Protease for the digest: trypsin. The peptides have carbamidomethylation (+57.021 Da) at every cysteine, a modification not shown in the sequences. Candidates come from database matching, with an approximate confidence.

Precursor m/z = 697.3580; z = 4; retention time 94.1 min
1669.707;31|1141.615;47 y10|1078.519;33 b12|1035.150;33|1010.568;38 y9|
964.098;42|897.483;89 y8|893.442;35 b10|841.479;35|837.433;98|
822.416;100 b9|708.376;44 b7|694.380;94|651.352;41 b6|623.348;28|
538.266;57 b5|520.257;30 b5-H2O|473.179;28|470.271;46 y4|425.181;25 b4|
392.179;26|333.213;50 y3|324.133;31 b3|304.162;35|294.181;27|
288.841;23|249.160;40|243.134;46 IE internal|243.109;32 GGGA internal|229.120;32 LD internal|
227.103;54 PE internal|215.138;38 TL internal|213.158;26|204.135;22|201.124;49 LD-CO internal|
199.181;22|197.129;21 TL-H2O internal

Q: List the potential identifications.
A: ADHTLIGGGAGQILDPEMIENALHSVK (0.99)

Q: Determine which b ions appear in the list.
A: b3, b4, b5, b6, b7, b9, b10 and b12.

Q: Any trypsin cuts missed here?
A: No missed cleavages.

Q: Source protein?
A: tRNA (guanine-N(1)-)-methyltransferase (trmD, Q9ZK66, Helicobacter pylori), residues 49 to 75.

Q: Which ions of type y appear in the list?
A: y3, y4, y8, y9 and y10.